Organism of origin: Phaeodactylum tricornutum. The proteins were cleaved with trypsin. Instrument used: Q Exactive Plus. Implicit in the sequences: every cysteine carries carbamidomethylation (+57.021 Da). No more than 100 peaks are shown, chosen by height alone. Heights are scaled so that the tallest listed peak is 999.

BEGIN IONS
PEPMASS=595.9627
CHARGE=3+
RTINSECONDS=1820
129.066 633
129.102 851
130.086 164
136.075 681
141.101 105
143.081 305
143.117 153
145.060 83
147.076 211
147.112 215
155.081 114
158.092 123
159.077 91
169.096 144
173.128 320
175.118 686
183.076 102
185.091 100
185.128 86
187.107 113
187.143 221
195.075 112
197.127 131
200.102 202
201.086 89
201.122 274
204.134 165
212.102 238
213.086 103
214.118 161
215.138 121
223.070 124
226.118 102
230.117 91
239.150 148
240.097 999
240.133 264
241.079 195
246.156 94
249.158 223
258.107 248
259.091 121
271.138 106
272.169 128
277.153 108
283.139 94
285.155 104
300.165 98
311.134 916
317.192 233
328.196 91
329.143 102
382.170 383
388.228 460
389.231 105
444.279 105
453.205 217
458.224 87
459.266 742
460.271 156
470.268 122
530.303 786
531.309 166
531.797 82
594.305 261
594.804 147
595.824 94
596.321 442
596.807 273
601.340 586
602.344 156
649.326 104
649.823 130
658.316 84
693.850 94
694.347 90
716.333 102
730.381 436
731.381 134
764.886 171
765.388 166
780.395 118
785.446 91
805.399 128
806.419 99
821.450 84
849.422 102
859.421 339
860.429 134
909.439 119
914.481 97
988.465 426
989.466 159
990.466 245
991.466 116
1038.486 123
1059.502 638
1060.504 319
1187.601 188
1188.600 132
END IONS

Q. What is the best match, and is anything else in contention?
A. EQAAAQKAEEEAAAAAAR
Certainty: almost certain
Lower-ranked matches: nothing close

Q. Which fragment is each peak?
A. [(143.081, "internal AA"), (158.092, "y1-NH3"), (175.118, "y1"), (183.076, "internal AE-H2O"), (200.102, "internal QA"), (201.086, "internal AE"), (214.118, "internal AAA"), (240.097, "b2-H2O"), (241.079, "b2-NH3"), (246.156, "y2"), (258.107, "b2"), (259.091, "internal EE"), (271.138, "internal QAA"), (285.155, "internal AAAA"), (300.165, "y3-NH3"), (311.134, "b3-H2O"), (317.192, "y3"), (328.196, "internal AQK"), (329.143, "b3"), (382.170, "b4-H2O"), (388.228, "y4"), (389.231, "y4 13C"), (453.205, "b5-H2O"), (458.224, "internal KAEE"), (459.266, "y5"), (460.271, "y5 13C"), (530.303, "y6"), (531.309, "y6 13C"), (594.305, "y12++"), (594.804, "y12++ 13C"), (601.340, "y7"), (602.344, "y7 13C"), (649.326, "y13-H2O++"), (649.823, "y13-NH3++"), (693.850, "y14++"), (694.347, "y14++ 13C"), (730.381, "y8"), (731.381, "y8 13C"), (764.886, "y16++"), (765.388, "y16++ 13C"), (780.395, "b8-H2O"), (859.421, "y9"), (860.429, "y9 13C"), (909.439, "b9-H2O"), (988.465, "y10"), (989.466, "y10 13C"), (1038.486, "b10-H2O"), (1059.502, "y11"), (1060.504, "y11 13C"), (1187.601, "y12"), (1188.600, "y12 13C")]

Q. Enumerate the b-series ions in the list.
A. b2 and b3.

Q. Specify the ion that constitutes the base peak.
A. The annotation at m/z 240.097 is b2-H2O, which stands for the first 2 residues (EQ), charge 1+ after loss of water.